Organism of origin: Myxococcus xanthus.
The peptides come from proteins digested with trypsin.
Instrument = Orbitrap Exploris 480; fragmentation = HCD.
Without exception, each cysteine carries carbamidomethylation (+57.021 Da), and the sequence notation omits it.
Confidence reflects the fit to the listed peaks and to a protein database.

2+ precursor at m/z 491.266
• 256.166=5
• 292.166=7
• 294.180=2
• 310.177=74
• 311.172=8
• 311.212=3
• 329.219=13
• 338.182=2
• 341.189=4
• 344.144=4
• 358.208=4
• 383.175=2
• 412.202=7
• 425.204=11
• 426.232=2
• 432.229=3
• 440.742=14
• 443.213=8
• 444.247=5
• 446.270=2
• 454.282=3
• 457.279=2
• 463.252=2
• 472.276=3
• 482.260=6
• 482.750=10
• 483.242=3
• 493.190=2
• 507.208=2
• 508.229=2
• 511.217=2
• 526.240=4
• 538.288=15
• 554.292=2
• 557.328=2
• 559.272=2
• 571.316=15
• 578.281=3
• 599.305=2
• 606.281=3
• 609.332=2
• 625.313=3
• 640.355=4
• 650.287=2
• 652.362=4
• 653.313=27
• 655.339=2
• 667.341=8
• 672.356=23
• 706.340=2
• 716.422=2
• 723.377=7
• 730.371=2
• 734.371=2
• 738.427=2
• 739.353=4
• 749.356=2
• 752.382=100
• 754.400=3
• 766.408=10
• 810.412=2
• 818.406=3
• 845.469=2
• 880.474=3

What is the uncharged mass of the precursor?
980.517 Da, i.e. (m/z − 1.00728) × 2.

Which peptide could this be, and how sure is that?
TKVDIDYK
Confidence in the match: 0.99

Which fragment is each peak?
292.166  y(2)-H2O
310.177  y(2)
329.219  b(3)
344.144  internal DID
425.204  y(3)
426.232  b(4)-H2O
432.229  y(7)-NH3^2
440.742  y(7)^2
443.213  internal VDID
444.247  b(4)
482.260  precursor-H2O^2
482.750  precursor-NH3^2
507.208  internal DIDY
538.288  y(4)
557.328  b(5)
653.313  y(5)
672.356  b(6)
734.371  y(6)-H2O
752.382  y(6)
880.474  y(7)